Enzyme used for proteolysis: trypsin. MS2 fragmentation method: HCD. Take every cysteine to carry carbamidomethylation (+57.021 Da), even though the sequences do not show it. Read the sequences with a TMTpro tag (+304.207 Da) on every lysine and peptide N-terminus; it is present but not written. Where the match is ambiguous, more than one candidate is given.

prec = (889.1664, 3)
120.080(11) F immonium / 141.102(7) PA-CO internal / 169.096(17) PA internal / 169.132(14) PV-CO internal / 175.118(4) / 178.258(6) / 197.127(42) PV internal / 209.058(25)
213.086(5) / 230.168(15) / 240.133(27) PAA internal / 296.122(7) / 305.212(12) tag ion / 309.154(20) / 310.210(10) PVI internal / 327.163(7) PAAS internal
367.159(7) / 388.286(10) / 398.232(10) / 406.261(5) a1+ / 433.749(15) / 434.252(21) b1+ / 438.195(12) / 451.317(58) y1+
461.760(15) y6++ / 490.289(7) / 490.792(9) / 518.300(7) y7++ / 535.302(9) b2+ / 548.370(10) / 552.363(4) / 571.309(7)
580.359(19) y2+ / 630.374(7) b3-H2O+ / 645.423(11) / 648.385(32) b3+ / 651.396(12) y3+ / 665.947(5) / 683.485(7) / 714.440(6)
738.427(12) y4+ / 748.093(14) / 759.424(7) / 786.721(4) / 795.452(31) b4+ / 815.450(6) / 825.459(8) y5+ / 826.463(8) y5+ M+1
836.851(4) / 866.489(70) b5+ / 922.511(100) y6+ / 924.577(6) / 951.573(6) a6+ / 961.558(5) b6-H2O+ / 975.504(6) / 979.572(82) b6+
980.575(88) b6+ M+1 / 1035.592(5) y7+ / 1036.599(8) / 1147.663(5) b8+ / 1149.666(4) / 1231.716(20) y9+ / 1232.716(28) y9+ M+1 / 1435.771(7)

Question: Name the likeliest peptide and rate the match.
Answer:
1) ETLFALPAASEPVIPSSAEK, 99%

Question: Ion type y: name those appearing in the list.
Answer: y1, y2, y3, y4, y5, y6, y7 and y9.

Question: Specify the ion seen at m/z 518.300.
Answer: The ion observed at m/z 518.300 is y7++. It represents the last 7 residues (IPSSAEK), charge 2+.

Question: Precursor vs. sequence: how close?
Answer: Calculated m/z: 889.1697; error: -3.7 ppm.

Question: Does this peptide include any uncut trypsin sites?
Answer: No missed sites.